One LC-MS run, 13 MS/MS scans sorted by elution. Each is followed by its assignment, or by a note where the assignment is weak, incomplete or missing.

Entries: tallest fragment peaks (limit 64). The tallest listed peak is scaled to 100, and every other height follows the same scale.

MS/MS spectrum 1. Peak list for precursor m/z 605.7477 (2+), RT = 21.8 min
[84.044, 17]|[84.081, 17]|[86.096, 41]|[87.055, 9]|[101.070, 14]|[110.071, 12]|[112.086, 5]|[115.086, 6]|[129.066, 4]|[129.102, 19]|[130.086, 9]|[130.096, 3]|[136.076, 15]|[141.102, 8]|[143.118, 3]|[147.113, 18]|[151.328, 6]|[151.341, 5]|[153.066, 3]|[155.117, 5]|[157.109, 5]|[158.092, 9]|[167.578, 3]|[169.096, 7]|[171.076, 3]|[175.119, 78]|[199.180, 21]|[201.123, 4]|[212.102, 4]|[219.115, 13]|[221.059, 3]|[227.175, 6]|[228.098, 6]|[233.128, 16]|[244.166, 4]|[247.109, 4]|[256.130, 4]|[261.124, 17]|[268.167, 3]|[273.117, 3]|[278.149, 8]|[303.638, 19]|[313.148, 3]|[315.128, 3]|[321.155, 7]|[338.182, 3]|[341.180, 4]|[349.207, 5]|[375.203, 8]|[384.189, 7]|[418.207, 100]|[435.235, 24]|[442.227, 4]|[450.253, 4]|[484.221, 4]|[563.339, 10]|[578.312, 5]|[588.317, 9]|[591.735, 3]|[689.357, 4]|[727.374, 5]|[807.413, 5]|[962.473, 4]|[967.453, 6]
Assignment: unknown

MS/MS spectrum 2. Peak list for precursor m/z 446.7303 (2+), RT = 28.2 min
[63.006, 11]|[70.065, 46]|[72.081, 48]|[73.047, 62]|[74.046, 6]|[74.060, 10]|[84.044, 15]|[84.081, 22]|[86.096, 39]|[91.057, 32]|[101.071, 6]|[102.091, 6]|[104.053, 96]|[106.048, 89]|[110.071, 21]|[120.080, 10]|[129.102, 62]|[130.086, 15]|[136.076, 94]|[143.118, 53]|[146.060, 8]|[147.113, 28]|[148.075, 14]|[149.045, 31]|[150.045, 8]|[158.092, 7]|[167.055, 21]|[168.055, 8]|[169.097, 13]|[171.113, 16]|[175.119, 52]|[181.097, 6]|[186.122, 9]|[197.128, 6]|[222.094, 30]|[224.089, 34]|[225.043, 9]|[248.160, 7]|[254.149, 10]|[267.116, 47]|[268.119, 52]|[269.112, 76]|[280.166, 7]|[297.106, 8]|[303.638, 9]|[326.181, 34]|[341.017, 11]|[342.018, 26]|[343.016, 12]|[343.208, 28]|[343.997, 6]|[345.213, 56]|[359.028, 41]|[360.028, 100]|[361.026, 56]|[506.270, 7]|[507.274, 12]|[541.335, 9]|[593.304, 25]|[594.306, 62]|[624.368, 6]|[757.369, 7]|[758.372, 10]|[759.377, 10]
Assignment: unassigned

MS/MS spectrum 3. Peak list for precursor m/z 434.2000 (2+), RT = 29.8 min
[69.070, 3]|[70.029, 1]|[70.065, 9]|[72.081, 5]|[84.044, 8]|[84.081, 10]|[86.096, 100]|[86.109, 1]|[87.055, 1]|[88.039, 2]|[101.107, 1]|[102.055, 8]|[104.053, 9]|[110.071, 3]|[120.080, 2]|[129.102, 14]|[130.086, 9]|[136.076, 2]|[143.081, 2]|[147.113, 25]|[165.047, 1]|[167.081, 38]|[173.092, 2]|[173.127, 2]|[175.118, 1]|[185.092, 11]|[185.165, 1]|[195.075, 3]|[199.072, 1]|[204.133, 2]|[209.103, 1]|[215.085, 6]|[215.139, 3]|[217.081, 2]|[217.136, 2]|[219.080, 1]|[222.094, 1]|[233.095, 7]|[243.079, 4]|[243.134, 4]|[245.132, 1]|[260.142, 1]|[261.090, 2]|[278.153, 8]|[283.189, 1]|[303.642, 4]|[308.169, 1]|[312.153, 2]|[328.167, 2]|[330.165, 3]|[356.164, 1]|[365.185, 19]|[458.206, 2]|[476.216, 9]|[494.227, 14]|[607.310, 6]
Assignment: EMIESMK
Probability correct: 90%
Explained peaks: 147.113 (y1), 278.153 (y2), 365.185 (y3), 494.227 (y4), 607.310 (y5), 261.090 (b2), 129.102 (y1-H2O), 130.086 (y1-NH3), 260.142 (y2-H2O), 476.216 (y4-H2O), 243.079 (b2-H2O), 356.164 (b3-H2O), 102.055 (a1), 233.095 (a2), 199.072 (internal ES-H2O), 215.139 (internal IE-CO), 217.081 (internal ES), 217.136 (internal MI-CO), 219.080 (internal SM), 243.134 (internal IE), 245.132 (internal MI), 312.153 (internal IES-H2O), 330.165 (internal IES), 84.044 (E-H2O immonium), 84.081 (K-NH3 immonium), 86.096 (L/I immonium), 101.107 (K immonium), 104.053 (M immonium)

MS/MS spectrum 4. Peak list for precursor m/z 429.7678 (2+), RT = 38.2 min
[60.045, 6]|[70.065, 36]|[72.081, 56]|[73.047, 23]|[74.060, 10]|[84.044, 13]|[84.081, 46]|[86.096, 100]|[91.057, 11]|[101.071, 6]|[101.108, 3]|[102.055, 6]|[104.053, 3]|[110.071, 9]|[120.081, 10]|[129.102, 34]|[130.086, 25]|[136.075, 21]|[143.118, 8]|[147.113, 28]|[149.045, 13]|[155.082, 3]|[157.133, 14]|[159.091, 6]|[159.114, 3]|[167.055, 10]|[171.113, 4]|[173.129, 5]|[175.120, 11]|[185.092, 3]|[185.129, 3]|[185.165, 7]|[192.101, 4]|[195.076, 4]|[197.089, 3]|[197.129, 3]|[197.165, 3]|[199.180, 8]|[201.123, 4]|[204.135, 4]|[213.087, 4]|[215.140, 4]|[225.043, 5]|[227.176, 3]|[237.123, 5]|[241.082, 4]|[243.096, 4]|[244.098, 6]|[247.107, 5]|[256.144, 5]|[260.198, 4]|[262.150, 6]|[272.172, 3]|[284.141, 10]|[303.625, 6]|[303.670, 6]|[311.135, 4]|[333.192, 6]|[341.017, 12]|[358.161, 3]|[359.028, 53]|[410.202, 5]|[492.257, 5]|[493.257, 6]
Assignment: no confident match

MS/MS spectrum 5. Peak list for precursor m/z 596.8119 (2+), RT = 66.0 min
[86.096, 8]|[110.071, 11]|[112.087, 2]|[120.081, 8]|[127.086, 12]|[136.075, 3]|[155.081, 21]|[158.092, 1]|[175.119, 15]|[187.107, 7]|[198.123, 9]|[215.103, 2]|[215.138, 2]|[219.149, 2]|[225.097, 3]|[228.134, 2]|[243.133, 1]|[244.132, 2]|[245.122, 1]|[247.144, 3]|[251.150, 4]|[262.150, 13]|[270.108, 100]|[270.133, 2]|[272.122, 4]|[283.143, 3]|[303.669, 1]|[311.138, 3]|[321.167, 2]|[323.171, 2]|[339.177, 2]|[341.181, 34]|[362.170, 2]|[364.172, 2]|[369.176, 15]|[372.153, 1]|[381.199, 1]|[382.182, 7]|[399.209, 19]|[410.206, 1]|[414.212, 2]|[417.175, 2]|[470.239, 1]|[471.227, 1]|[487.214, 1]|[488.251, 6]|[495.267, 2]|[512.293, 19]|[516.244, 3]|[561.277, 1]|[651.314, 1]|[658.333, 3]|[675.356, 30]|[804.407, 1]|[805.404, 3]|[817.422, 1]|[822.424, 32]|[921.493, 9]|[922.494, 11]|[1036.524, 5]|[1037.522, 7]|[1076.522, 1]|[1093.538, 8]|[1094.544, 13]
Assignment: VQHC[Carbamidomethyl]RIHSR
Probability correct: 85%
Explained peaks: 175.119 (y1), 262.150 (y2), 399.209 (y3), 512.293 (y4), 1093.538 (y8), 228.134 (b2), 158.092 (y1-NH3), 245.122 (y2-NH3), 381.199 (y3-H2O), 382.182 (y3-NH3), 495.267 (y4-NH3), 1076.522 (y8-NH3), 86.096 (L/I immonium), 110.071 (H immonium), 112.087 (R-NH3 immonium)

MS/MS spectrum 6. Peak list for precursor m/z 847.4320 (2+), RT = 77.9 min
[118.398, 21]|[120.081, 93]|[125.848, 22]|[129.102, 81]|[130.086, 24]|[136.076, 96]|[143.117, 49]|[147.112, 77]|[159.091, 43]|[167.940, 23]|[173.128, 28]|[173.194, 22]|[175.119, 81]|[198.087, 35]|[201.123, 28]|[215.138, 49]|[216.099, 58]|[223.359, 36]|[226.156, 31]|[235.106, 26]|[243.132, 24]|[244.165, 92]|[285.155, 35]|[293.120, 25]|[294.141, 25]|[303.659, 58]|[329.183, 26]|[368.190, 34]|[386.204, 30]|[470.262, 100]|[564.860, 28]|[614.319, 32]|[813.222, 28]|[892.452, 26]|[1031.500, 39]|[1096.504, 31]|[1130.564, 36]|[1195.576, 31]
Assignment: not identified

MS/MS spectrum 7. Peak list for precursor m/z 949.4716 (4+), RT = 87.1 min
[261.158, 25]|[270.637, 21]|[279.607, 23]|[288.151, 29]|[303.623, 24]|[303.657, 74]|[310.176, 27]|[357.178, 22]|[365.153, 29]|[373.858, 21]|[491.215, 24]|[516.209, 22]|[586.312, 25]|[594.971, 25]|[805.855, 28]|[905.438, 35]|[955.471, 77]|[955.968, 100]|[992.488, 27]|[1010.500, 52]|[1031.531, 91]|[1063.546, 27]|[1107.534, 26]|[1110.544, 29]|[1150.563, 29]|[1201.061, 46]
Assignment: none found

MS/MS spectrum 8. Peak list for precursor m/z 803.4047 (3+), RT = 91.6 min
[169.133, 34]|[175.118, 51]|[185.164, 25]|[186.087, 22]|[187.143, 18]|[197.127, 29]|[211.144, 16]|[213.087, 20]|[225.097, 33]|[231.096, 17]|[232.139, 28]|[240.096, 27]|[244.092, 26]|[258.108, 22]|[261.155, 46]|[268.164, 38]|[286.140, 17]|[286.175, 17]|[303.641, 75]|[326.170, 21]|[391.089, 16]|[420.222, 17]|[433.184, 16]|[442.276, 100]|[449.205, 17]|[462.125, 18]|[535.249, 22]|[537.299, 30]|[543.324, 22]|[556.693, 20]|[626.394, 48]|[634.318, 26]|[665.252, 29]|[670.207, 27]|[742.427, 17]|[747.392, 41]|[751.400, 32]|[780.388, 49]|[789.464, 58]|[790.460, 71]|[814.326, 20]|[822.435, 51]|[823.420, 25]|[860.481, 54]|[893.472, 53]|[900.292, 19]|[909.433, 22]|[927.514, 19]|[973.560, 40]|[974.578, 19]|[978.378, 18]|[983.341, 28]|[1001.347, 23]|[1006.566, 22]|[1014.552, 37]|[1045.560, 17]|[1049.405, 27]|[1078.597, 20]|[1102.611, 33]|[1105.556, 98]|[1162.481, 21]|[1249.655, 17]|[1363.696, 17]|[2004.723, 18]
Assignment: not identified

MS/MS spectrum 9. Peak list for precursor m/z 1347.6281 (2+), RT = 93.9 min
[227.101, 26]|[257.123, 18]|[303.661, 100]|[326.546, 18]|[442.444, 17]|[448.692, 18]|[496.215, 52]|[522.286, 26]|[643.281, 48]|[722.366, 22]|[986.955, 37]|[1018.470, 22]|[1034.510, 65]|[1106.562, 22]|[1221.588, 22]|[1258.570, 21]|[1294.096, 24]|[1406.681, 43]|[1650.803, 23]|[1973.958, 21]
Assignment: [Gln->pyro-Glu]-QQQQFSSLDDKPQFPGASAEFIDK
Probability correct: 90%
Explained peaks: 522.286 (y4), 722.366 (y6), 1034.510 (y10), 1406.681 (y13), 496.215 (b4), 643.281 (b5), 986.955 (b18++), 257.123 (internal QQ)

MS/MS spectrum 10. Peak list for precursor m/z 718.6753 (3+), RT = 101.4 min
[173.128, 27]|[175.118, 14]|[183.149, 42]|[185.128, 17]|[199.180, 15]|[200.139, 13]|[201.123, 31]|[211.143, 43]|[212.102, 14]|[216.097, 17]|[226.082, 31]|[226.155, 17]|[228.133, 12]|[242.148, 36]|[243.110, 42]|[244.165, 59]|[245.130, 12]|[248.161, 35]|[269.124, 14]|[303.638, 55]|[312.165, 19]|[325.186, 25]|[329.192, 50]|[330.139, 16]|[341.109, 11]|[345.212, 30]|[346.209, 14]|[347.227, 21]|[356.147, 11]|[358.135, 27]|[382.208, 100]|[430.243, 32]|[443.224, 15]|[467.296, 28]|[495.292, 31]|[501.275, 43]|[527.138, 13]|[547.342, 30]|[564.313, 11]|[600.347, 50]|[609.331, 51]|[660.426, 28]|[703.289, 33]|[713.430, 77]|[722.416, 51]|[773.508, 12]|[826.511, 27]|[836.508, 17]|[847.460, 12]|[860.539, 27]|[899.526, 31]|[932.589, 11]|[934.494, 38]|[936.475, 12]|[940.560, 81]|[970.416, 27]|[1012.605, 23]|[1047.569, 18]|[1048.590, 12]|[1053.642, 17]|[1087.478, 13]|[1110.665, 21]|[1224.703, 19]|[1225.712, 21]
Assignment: no confident match

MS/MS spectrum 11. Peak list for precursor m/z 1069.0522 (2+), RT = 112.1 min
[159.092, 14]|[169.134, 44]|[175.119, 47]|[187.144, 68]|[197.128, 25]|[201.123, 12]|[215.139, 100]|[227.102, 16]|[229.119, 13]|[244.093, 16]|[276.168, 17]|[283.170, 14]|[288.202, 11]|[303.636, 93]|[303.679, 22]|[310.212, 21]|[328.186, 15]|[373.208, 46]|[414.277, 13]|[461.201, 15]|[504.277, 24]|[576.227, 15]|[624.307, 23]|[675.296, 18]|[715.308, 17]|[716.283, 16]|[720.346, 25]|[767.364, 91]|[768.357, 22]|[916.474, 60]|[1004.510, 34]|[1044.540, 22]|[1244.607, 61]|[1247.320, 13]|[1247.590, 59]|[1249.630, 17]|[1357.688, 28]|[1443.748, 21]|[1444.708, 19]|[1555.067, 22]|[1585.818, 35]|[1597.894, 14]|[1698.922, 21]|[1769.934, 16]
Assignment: unidentified

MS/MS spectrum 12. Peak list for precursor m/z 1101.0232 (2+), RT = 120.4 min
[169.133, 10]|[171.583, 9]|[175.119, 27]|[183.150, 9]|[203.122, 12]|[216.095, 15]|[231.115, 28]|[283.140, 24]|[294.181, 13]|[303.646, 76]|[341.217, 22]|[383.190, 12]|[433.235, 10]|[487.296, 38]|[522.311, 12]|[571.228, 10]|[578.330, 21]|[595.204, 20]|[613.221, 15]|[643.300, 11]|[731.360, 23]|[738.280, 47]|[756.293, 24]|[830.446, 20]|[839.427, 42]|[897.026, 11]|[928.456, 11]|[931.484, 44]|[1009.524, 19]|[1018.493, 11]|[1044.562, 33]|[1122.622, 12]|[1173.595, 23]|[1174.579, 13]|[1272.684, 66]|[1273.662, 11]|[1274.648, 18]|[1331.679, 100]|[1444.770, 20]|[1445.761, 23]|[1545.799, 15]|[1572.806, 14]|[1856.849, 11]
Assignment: unknown

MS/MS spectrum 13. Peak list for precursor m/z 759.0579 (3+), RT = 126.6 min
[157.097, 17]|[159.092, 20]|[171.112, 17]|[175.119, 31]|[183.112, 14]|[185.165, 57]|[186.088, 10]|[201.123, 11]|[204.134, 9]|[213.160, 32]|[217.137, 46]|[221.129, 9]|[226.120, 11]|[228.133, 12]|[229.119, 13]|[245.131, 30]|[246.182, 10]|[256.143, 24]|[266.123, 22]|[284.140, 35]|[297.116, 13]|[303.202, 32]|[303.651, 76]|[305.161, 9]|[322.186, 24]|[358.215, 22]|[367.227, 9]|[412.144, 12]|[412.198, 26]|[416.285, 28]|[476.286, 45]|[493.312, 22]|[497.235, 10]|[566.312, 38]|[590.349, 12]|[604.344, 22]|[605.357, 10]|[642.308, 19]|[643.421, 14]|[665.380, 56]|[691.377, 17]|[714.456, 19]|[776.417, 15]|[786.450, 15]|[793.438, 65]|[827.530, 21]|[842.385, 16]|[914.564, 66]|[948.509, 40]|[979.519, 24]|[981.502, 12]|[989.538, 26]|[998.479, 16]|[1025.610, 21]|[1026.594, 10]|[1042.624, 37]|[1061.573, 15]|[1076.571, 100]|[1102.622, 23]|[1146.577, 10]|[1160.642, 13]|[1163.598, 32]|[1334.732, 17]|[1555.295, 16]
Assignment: no reliable match

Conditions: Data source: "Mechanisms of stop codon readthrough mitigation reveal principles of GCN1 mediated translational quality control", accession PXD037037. Organisms in this study: Caenorhabditis elegans and Homo sapiens. Proteins were proteolysed with trypsin. Instrument: Q Exactive HF; fragmentation: HCD.